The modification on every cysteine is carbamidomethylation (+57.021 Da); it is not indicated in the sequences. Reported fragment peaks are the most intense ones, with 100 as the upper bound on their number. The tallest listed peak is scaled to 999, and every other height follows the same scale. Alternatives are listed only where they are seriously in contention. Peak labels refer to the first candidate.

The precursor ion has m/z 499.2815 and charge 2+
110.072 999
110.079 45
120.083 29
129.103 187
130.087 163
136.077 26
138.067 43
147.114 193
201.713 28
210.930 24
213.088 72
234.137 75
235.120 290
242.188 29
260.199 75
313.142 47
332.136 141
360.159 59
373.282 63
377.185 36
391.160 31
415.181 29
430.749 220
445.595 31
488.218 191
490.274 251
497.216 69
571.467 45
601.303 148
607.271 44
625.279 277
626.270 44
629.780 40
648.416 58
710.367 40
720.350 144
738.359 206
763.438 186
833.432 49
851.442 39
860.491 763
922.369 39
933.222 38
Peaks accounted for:
mz,ion
147.114,y1 +K
260.199,y2 +L
373.282,y3 +L
648.416,y5 +FQ
763.438,y6 +D
860.491,y7 +P
430.749,y7^2
235.120,b2 +HP
497.216,b4 +DF
625.279,b5 +Q
313.142,b5^2
738.359,b6 +L
851.442,b7 +L
129.103,y1-H2O
130.087,y1-NH3
242.188,y2-H2O
332.136,b3-H2O
607.271,b5-H2O
720.350,b6-H2O
833.432,b7-H2O
710.367,a6
490.274,precursor-H2O^2
213.088,int. PD
360.159,int. PDF
391.160,int. DFQ
488.218,int. PDFQ
601.303,int. PDFQL
110.072,Imm-H
120.083,Imm-F
Putative peptide: HPDFQLLK (confidence 99%)
Mods: none
Formula: C47H72N12O12
Monoisotopic mass: 996.5393 Da
Cleavages seen: 7 of 7
Protein: Putative RNA polymerase II subunit B1 CTD phosphatase RPAP2 (RPAP2, Q8IXW5)
Position in protein: 164-171
Neutral mass: 996.548 Da

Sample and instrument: In terms of species, the sample is from Homo sapiens. Digestion was done with trypsin. Fragmentation method: HCD.